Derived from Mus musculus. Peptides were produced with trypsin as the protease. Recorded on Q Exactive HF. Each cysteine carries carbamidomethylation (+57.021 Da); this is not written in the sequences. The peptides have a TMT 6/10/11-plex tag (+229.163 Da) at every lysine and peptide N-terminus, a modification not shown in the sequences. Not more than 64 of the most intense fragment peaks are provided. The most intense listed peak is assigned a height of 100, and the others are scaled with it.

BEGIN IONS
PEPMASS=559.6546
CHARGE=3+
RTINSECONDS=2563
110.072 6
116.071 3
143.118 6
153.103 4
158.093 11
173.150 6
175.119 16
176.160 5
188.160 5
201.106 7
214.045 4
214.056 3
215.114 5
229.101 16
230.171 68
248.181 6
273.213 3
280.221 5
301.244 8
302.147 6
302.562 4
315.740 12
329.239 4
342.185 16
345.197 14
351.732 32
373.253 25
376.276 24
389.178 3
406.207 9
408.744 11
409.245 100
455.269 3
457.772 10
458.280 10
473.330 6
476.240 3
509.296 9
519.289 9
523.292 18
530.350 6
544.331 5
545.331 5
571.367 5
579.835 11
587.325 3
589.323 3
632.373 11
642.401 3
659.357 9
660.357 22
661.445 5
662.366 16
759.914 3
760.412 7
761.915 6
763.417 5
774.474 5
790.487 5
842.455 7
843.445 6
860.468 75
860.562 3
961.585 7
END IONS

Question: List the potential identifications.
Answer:
1. KDDPMLLSSGR - very strong

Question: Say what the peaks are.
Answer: 158.093 [y1-NH3], 175.119 [y1], 201.106 [int(PM-CO)], 215.114 [y2-NH3], 229.101 [int(PM)], 230.171 [tag ion], 302.147 [y3-NH3], 342.185 [int(PML)], 351.732 [b2++], 389.178 [y4-NH3], 406.207 [y4], 409.245 [b3++], 455.269 [int(PMLL)], 457.772 [b4++], 519.289 [y5], 523.292 [b5++], 579.835 [b6++], 632.373 [y6], 763.417 [y7], 842.455 [y8-H2O], 843.445 [y8-NH3], 860.468 [y8]

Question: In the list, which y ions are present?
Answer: y1, y4, y5, y6, y7 and y8.

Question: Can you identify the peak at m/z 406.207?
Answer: The peak at m/z 406.207 is y4: the last 4 residues (SSGR), charge 1+.

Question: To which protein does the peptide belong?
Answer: Protein-L-isoaspartate(D-aspartate) O-methyltransferase (Pcmt1, P23506), residues 125 to 135.